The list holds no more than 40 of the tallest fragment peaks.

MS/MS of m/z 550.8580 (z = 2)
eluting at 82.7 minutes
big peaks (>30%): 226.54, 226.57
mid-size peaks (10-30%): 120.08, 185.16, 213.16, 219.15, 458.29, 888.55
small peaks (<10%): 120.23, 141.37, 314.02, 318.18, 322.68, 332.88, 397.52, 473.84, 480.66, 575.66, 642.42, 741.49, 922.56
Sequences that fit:
1. VIFVALPLTK	0.90
PTMs: none
Calculated mass: 1099.7005 Da
Bond coverage: 4 of 9
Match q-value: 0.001
Measured neutral mass: 1099.701 Da
Peak assignments:
immonium F	120.08
a2+	185.16
b2+	213.16
FVA internal	318.18
y4+	458.29
y6+	642.42
y7+	741.49
y8+	888.55

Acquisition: Recorded for this sample: organism: Fervidobacterium sp; strain: DSM 21710; genome: CP126500. Proteins were digested with trypsin. MS used: Orbitrap Exploris 480.